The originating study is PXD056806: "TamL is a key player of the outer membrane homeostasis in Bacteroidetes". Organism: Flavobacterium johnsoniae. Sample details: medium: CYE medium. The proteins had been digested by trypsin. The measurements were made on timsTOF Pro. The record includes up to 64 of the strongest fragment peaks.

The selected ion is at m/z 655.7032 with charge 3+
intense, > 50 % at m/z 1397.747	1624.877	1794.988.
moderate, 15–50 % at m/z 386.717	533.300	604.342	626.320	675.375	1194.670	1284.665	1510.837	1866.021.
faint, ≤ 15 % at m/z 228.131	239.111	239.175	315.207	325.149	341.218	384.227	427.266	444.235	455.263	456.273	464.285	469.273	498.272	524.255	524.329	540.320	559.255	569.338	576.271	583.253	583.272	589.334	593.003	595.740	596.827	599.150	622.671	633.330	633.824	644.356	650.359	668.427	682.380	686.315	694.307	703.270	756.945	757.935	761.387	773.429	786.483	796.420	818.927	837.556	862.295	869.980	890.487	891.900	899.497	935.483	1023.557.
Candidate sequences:
1. VAGLNIIRPSGDPAAGSTIR - confident, 99%
Chemical formula: C84H145N27O27 | Calculated mass: 1964.0803 Da | Error: +3.8 ppm | Share of listed intensity explained: 59% | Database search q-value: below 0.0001 | Source protein: Iron complex outermembrane recepter protein (SAMN05444388_10784, A0A1M5QLZ0) | Protein's organism: Flavobacterium johnsoniae | Residues whose order the peaks leave open: R8-G11, G16-R20
Peaks accounted for: y5 533.300, y6 604.342, y7 675.375, y8++ 386.717, y9++ 444.235, y13 1284.665, y14 1397.747, y15 1510.837, y16 1624.877, y18 1794.988, y19 1866.021, b3 228.131, b4 341.218, b5 455.263, y13-H2O++ 633.824, a5 427.266